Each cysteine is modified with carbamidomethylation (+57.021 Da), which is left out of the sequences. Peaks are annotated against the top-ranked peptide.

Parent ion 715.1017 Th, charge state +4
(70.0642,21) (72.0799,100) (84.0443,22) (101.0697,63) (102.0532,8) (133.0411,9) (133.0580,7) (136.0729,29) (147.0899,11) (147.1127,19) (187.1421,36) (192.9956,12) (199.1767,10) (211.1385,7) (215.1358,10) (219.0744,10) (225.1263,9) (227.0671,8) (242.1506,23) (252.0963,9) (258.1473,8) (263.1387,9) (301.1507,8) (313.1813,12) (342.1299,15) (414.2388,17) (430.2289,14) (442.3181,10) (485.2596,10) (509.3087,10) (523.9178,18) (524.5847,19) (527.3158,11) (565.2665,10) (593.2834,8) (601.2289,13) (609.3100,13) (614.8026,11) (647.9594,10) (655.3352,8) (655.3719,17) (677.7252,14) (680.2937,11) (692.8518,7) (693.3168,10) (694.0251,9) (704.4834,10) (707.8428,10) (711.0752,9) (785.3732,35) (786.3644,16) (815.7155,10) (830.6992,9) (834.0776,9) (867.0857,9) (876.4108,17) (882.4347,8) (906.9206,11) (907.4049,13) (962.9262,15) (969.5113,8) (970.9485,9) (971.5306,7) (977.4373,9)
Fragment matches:
mz,ion
147.11,y_1
430.23,y_4
969.51,y_9
485.26,y_9^2+
565.27,y_10^2+
614.80,y_11^2+
785.37,y_14^2+
523.92,y_14^3+
906.92,y_16^2+
970.95,y_17^2+
215.14,b_2
414.24,b_4
527.32,b_5
655.37,b_6
258.15,y_2-H2O
509.31,b_5-H2O
187.14,a_2
242.15,internal LQ
263.14,internal YV
342.13,internal PDE
601.23,internal PDEVC
70.06,immonium P
72.08,immonium V
84.04,immonium E-H2O
101.07,immonium Q
102.05,immonium E
133.04,immonium C(cam)
136.07,immonium Y
Suggested sequence: TLQALQYVQENPDEVCPAGWKPGEK
Assignment confidence: high, 99%
Calculated monoisotopic mass: 2856.3752 Da
Precursor mass error: +0.9 ppm
Intensity explained: 60%
Bonds covered: 12 of 24

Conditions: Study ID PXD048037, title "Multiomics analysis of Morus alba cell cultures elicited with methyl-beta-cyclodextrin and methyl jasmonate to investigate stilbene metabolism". Derived from Morus alba. Sample conditions: material: suspension culture cells; extract: total protein, phenol extraction, tryptic digest. Proteins were proteolysed with trypsin. Spectra were recorded on 6550 iFunnel Q-TOF LC/MS using CID fragmentation.